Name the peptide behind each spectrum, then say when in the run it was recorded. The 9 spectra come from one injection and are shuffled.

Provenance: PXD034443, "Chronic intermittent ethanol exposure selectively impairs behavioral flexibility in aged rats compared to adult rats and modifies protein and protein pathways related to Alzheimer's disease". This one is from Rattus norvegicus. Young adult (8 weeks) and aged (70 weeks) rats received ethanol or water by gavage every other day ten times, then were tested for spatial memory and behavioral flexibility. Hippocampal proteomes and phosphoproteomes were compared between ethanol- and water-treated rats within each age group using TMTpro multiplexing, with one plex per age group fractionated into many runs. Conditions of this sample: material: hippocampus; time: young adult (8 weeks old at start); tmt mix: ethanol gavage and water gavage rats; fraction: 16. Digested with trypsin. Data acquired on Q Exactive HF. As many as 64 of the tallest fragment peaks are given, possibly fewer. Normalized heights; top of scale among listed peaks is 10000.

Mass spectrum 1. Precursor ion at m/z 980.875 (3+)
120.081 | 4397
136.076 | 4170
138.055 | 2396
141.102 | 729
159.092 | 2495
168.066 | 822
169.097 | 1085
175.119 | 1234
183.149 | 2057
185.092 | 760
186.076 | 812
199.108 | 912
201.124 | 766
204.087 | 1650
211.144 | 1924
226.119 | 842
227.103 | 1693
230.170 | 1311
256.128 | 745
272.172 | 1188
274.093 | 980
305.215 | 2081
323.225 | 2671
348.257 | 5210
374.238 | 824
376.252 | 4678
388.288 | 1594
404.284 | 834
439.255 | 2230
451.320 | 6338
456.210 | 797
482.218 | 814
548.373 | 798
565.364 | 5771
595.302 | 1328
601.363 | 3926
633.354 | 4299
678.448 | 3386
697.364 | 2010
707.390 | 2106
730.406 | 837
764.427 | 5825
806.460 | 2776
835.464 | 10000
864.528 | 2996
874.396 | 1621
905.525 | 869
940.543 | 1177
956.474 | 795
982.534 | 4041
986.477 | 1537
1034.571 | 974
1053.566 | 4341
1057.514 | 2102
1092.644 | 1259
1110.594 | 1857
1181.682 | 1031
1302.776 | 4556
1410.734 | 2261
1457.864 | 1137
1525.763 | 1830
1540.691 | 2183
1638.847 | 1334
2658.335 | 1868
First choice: (tmtpro)-APQYAFAGSNVDLPLLDWLNK(tmtpro) - 99%
Assignments:
mz,ion
451.32,y1
565.36,y2
678.45,y3
864.53,y4
1092.64,y6
1302.78,y8
376.25,b1
601.36,b3
764.43,b4
835.46,b5
982.53,b6
1053.57,b7
1110.59,b8
1410.73,b11
1525.76,b12
1638.85,b13
348.26,a1
183.15,internal LP-CO
211.14,internal LP
226.12,internal PQ
439.26,internal DLPL
120.08,immonium F
136.08,immonium Y
159.09,immonium W
305.22,cleaved tag
RT: 105.3 min

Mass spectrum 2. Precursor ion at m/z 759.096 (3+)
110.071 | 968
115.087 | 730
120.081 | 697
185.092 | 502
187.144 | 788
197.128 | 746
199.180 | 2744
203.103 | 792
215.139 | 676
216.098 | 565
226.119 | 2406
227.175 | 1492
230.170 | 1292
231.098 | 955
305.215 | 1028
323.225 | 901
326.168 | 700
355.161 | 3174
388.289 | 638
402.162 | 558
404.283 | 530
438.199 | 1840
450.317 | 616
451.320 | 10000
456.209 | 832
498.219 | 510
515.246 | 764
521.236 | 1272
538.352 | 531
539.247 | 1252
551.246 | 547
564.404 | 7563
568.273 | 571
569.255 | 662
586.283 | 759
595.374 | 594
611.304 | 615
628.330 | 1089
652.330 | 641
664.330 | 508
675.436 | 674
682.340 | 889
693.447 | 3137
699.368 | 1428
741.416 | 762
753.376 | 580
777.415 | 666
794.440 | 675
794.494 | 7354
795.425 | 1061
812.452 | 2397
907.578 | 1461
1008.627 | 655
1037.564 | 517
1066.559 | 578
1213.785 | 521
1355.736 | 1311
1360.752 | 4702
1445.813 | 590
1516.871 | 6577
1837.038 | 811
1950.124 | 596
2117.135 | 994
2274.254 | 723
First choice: IITNGELAPQETTITEIK(tmtpro) - 99%
Assignments:
mz,ion
451.32,y1
564.40,y2
693.45,y3
794.49,y4
907.58,y5
1008.63,y6
227.18,b2
628.33,b6
741.42,b7
812.45,b8
1037.56,b10
675.44,y3-H2O
1445.81,y10-H2O
611.30,b6-NH3
794.44,b8-H2O
795.43,b8-NH3
199.18,a2
185.09,internal TT-H2O
187.14,internal IT-CO
197.13,internal IT-H2O
203.10,internal TT
215.14,internal IT
216.10,internal TN
226.12,internal PQ
231.10,internal ET
355.16,internal PQE
402.16,internal TNGE
456.21,internal PQET
305.22,cleaved tag
RT: 71.6 min

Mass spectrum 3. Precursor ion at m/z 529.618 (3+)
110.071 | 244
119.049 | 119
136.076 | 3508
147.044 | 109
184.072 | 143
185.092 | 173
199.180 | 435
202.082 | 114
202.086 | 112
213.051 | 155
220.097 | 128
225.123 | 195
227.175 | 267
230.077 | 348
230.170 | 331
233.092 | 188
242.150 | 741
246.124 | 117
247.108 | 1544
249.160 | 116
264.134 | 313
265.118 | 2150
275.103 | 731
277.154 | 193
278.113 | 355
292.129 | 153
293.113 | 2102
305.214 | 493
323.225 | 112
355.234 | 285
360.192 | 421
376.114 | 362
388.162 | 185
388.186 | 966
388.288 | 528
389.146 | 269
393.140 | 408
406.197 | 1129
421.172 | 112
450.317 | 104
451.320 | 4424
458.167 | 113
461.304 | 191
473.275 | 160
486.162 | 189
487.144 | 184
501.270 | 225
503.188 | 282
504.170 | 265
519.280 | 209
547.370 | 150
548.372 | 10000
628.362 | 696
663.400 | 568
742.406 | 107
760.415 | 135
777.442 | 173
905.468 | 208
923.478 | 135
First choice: EYLLQYNDPK(tmtpro) - 99%
Assignments:
mz,ion
451.32,y1
548.37,y2
663.40,y3
777.44,y4
293.11,b2
406.20,b3
519.28,b4
760.42,y4-NH3
923.48,y5-NH3
275.10,b2-H2O
388.19,b3-H2O
501.27,b4-H2O
265.12,a2
199.18,internal LL-CO
202.08,internal ND-CO
227.18,internal LL
230.08,internal ND
242.15,internal LQ
249.16,internal YL-CO
264.13,internal QY-CO
277.15,internal YL
278.11,internal YN
292.13,internal QY
355.23,internal LLQ
393.14,internal YND
136.08,immonium Y
305.21,cleaved tag
RT: 57.6 min

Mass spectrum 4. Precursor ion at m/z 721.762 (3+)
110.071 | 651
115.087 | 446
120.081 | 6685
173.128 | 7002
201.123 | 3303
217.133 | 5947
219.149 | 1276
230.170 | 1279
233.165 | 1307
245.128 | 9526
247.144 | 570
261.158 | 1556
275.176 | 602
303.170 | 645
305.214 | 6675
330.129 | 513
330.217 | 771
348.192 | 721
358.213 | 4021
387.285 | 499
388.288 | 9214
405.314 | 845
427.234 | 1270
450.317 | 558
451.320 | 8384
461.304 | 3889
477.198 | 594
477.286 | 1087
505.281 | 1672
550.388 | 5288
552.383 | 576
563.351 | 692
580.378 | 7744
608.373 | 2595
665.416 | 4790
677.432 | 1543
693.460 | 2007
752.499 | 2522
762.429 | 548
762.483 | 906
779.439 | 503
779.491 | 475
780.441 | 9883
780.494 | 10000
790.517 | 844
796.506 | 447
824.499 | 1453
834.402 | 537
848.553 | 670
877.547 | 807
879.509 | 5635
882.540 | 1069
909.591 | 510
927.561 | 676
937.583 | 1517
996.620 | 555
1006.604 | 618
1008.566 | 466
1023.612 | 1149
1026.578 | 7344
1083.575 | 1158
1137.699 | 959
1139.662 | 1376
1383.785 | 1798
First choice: SIFK(tmtpro)PFIFVDDVK(tmtpro) - 99%
Assignments:
mz,ion
451.32,y1
550.39,y2
665.42,y3
780.44,y4
879.51,y5
1026.58,y6
1139.66,y7
1383.79,y9
201.12,b2
348.19,b3
780.49,b4
877.55,b5
1137.70,b7
762.43,y4-H2O
1008.57,y6-H2O
505.28,y6-NH3 2+
762.48,b4-H2O
1006.60,b6-H2O
173.13,a2
752.50,a4
217.13,internal PF-CO
219.15,internal FV-CO
233.17,internal IF-CO
245.13,internal PF
247.14,internal FV
261.16,internal IF
330.13,internal VDD
358.21,internal PFI
477.20,internal FVDD
552.38,internal FK(tmtpro)-CO
580.38,internal FK(tmtpro)
677.43,internal FK(tmtpro)P
693.46,internal IFK(tmtpro)
790.52,internal IFK(tmtpro)P
824.50,internal FK(tmtpro)PF
120.08,immonium F
305.21,cleaved tag
RT: 87.3 min

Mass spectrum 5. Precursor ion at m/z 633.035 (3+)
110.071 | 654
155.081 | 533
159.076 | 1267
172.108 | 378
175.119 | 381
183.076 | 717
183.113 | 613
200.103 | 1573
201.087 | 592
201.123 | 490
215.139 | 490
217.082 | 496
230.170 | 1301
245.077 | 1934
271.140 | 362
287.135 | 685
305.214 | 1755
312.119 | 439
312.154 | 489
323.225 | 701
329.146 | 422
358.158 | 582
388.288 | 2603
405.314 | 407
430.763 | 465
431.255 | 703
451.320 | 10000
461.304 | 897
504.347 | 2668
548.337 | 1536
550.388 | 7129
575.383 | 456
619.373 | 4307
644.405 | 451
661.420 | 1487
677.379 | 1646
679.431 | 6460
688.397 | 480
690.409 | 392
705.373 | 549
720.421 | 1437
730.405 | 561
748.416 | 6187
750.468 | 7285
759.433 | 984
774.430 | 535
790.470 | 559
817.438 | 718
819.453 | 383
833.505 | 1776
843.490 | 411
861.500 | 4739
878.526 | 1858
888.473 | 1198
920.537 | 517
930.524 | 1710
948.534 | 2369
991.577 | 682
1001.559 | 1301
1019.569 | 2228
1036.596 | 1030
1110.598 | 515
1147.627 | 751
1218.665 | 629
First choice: AK(tmtpro)DELSAQAEVK(tmtpro) - 99%
Assignments:
mz,ion
451.32,y1
550.39,y2
679.43,y3
750.47,y4
878.53,y5
1036.60,y7
504.35,b2
619.37,b3
748.42,b4
861.50,b5
431.26,b5 2+
948.53,b6
1019.57,b7
1147.63,b8
1218.67,b9
661.42,y3-H2O
430.76,y5-H2O 2+
730.41,b4-H2O
843.49,b5-H2O
930.52,b6-H2O
1001.56,b7-H2O
720.42,a4
833.51,a5
920.54,a6
991.58,a7
159.08,internal SA
172.11,internal AQ-CO
183.08,internal AE-H2O
183.11,internal LS-H2O
200.10,internal AQ
201.09,internal AE
201.12,internal LS
217.08,internal DE-CO
245.08,internal DE
271.14,internal AQA
287.14,internal SAQ
329.15,internal QAE
358.16,internal DEL
548.34,internal K(tmtpro)D
677.38,internal K(tmtpro)DE
305.21,cleaved tag
RT: 37.9 min

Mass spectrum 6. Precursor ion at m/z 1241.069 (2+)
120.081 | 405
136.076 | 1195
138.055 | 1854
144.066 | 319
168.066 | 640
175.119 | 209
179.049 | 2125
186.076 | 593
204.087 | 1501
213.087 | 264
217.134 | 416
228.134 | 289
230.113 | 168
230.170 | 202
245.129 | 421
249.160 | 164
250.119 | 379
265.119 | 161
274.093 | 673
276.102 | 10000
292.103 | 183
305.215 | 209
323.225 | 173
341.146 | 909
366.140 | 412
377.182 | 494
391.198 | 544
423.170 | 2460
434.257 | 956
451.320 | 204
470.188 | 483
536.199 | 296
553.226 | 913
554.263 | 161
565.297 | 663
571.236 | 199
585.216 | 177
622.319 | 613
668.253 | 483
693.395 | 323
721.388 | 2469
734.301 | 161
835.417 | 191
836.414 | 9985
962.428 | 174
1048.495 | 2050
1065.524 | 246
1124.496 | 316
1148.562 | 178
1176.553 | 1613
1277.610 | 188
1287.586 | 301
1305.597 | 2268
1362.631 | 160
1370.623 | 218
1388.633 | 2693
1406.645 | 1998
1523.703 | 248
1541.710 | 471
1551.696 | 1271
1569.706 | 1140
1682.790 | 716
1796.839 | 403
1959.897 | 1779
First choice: (tmtpro)-EMGVDPDQETYINYVFPC(cam) - 99%
Assignments:
mz,ion
179.05,y1
276.10,y2
423.17,y3
434.26,b1
565.30,b2
622.32,b3
721.39,b4
836.41,b5
1048.50,b7
1176.55,b8
1305.60,b9
1406.65,b10
1569.71,b11
1682.79,b12
1796.84,b13
1959.90,b14
1287.59,b9-H2O
1388.63,b10-H2O
1551.70,b11-H2O
693.40,a4
1148.56,a8
1541.71,a11
213.09,internal DP
217.13,internal FP-CO
228.13,internal IN
245.13,internal FP
265.12,internal TY
341.15,internal PDQ
377.18,internal NYV
391.20,internal YIN
470.19,internal PDQE
554.26,internal YINY
571.24,internal PDQET
734.30,internal PDQETY
120.08,immonium F
136.08,immonium Y
305.22,cleaved tag
RT: 101.8 min

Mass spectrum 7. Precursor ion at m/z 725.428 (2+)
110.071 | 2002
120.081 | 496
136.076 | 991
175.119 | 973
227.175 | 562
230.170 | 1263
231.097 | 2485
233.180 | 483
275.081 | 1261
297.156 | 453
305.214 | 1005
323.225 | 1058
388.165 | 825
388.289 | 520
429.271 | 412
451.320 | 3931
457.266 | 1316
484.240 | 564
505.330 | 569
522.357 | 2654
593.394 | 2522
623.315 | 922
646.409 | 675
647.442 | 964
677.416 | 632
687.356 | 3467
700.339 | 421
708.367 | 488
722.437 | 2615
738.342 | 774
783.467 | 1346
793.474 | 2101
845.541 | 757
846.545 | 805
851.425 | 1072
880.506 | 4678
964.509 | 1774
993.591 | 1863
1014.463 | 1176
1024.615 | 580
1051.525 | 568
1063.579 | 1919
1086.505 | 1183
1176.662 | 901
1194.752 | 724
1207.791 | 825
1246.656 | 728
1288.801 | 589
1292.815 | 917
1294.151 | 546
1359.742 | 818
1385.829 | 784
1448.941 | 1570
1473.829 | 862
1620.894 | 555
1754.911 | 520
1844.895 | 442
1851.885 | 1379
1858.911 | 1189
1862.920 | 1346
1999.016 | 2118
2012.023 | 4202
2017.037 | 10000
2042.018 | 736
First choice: TELLLSAEAAK(tmtpro) - 99%
Assignments:
mz,ion
451.32,y1
522.36,y2
593.39,y3
722.44,y4
793.47,y5
880.51,y6
993.59,y7
231.10,b2
457.27,b4
505.33,y2-NH3
429.27,a4
305.21,cleaved tag
RT: 61.2 min

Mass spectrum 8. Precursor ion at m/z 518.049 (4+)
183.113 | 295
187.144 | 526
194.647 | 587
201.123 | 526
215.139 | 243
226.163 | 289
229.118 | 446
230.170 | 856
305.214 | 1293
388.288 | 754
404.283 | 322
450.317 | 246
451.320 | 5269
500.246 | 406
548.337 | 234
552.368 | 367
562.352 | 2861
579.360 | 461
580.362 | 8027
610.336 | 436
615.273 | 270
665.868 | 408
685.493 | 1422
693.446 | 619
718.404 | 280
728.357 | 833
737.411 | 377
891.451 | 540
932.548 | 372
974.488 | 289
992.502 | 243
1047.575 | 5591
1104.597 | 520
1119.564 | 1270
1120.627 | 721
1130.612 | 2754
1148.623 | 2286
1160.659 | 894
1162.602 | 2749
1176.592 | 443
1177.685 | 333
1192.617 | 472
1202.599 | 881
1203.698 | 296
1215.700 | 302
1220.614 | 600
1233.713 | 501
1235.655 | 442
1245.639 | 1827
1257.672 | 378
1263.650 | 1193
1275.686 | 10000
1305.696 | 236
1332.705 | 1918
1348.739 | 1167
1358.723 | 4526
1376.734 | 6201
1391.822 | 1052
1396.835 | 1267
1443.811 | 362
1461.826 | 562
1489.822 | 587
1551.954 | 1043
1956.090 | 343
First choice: LDLRDDK(tmtpro)DTIEK(tmtpro) - 99%
Assignments:
mz,ion
451.32,y1
226.16,y1 2+
580.36,y2
693.45,y3
1956.09,y11
229.12,b2
728.36,b6
1160.66,b7
1275.69,b8
1376.73,b9
1489.82,b10
562.35,y2-H2O
1257.67,b8-H2O
1358.72,b9-H2O
201.12,a2
1348.74,a9
1461.83,a10
187.14,internal TI-CO
215.14,internal TI
500.25,internal DLRD
548.34,internal DK(tmtpro)
305.21,cleaved tag
RT: 44.5 min

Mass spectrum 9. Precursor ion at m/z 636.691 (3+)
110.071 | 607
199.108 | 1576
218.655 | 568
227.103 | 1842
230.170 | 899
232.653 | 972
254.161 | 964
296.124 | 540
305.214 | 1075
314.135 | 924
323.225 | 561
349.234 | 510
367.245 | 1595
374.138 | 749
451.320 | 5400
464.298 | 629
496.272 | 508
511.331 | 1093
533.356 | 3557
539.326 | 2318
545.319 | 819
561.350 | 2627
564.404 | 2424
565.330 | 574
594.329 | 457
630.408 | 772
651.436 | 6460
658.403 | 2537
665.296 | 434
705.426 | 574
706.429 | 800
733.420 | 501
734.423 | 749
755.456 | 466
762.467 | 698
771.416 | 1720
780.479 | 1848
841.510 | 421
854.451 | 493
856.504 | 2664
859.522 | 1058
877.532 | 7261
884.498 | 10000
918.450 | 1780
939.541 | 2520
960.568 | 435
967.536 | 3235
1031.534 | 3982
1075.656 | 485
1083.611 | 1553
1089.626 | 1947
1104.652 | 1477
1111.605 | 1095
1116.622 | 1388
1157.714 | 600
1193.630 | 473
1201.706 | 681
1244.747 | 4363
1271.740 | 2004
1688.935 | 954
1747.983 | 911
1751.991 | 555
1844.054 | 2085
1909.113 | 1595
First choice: LPRPPPPEM(ox)PESLK(tmtpro) - 99%
Assignments:
mz,ion
451.32,y1
564.40,y2
651.44,y3
780.48,y4
877.53,y5
771.42,y11 2+
367.25,b3
464.30,b4
232.65,b4 2+
561.35,b5
658.40,b6
755.46,b7
884.50,b8
1031.53,b9
762.47,y4-H2O
859.52,y5-H2O
960.57,y6-CH4SO
349.23,b3-H2O
967.54,b9-CH4SO
1193.63,b11-CH4SO
533.36,a5
630.41,a6
856.50,a8
199.11,internal PE-CO
227.10,internal PE
254.16,internal PR
296.12,internal PES-H2O
314.14,internal PES
374.14,internal PEM(ox)
545.32,internal PRPPP
665.30,internal PPPPEM(ox)
305.21,cleaved tag
RT: 43.0 min